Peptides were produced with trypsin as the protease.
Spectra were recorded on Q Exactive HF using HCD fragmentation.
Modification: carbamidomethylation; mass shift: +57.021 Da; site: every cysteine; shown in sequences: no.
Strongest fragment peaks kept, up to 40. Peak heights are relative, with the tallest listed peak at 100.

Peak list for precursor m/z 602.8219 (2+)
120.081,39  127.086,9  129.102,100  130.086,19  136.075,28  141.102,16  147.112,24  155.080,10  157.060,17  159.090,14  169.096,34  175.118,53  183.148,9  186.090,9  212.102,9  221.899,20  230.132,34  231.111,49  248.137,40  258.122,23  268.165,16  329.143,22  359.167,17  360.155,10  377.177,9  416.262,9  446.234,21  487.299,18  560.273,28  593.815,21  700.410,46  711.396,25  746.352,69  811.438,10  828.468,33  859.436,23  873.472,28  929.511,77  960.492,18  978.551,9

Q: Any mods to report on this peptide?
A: No modification to report.

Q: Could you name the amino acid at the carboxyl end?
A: Arginine, i.e. R.

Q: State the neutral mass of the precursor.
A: First m/z − 1.00728, then × 2: 1203.629 Da.

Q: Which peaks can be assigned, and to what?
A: 175.118 -> y(1) +R, 416.262 -> y(3) +LQ, 487.299 -> y(4) +A, 700.410 -> y(6) +VN, 828.468 -> y(7) +Q, 929.511 -> y(8) +T, 377.177 -> b(3) +QFT, 811.438 -> y(7)-NH3, 258.122 -> b(2)-H2O, 359.167 -> b(3)-H2O, 360.155 -> b(3)-NH3, 248.137 -> a(2), 593.815 -> parent-H2O++, 120.081 -> immonium F

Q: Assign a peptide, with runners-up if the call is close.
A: QFTQVNALQR (prob. 99%)
Another precursor seems to contribute: SSATLWNSPSR [z=2] - 446.234 -> y(4), 746.352 -> y(6), 859.436 -> y(7), 960.492 -> y(8)